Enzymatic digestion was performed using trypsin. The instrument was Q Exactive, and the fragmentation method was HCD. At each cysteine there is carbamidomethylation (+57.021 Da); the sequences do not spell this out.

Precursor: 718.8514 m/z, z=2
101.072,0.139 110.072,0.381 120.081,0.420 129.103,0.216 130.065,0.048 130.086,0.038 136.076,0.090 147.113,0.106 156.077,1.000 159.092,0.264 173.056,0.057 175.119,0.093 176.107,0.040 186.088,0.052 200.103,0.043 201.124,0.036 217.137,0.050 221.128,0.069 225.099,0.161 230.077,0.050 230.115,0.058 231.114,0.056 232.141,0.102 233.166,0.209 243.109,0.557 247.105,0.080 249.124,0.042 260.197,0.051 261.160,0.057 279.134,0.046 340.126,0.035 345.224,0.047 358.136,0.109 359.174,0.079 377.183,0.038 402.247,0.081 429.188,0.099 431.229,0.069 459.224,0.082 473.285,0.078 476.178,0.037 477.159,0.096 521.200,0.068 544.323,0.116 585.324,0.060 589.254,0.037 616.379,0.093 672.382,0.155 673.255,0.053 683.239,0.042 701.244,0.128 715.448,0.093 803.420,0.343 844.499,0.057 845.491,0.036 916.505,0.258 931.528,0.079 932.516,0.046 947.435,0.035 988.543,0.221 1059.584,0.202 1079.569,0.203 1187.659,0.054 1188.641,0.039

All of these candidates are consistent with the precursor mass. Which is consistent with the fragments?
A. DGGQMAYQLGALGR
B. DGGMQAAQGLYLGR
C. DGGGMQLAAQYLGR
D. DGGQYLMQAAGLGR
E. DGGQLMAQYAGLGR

D fits best. b and y ions matched to peaks: 8 for A, 5 for B, 5 for C, 14 for D and 9 for E.

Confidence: 99%
Matched peaks: imm(Q) = 101.072, imm(Y) = 136.076, b2 = 173.056, y1 = 175.119, int AAG = 200.103, b3 = 230.077, y2 = 232.141, int GGQ = 243.109, b4-18 = 340.126, y3 = 345.224, b4 = 358.136, y4 = 402.247, y5 = 473.285, b5 = 521.200, y6 = 544.323, y7 = 672.382, y8 = 803.420, y9 = 916.505, y10 = 1079.569